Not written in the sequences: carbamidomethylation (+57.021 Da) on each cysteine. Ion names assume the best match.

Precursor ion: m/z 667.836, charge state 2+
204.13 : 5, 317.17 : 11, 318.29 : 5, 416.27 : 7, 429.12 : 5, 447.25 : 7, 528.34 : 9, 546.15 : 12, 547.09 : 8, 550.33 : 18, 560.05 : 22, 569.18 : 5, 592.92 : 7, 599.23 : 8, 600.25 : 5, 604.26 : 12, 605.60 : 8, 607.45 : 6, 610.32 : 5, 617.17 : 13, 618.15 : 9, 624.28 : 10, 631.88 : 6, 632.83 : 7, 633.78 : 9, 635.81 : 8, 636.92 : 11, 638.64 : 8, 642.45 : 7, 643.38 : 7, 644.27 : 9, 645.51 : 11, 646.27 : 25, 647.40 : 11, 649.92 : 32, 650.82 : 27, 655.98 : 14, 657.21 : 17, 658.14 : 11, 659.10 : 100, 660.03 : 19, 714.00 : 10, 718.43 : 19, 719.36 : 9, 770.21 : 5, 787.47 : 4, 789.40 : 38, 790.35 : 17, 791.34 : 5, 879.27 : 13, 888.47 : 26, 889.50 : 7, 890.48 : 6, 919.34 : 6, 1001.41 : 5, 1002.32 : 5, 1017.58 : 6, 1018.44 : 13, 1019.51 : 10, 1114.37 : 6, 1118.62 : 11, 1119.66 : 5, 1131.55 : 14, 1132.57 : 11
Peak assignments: 204.13 (y2 +GK); 317.17 (y3 +L); 416.27 (y4 +V); 604.26 (y6 +GM); 718.43 (y7 +N); 789.40 (y8 +A); 888.47 (y9 +V); 1017.58 (y10 +E); 1118.62 (y11 +T); 560.05 (y11 2+); 624.28 (y12 2+ +E); 447.25 (b4); 546.15 (b5 +V); 617.17 (b6 +A); 919.34 (b9 +NGM); 1018.44 (b10 +V); 1131.55 (b11 +L); 429.12 (b4-H2O); 599.23 (b6-H2O); 770.21 (b8-H2O); 1001.41 (b10-NH3); 659.10 (precursor-H2O 2+); 719.36 (y7 M+1); 790.35 (y8 M+1); 889.50 (y9 M+1); 1019.51 (b10 M+1); 1119.66 (y11 M+1); 1132.57 (b11 M+1)
Match: SETEVANGMVLGK
Confidence: confident, 99%
Modifications: none
Molecular formula: C55H95N15O21S
Calculated mass: 1333.6548 Da
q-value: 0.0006
From protein: SMP-30/Gluconolactonase/LRE-like region domain-containing protein (KP509_20G049800, A0A8T2SF65)
Observed mass: 1333.657 Da

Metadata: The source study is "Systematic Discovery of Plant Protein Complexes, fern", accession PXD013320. Taxonomy: Ceratopteris richardii. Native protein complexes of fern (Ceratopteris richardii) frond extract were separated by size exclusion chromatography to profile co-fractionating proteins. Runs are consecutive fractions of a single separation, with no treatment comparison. Frozen fronds powdered, extracted in Tris/NaCl/NP40 buffer, fractionated by SEC (BioSep SEC-s4000), SP3 bead digestion with trypsin, C18 desalting, Orbitrap Fusion data-dependent CID, 75 min gradient. Sample details: run type: fraction series; material: frond extract; extract: native extract, size exclusion chromatography. Proteolytic enzyme: trypsin. MS/MS acquired on Orbitrap Fusion. Fragment tolerance: 0.5 m/z.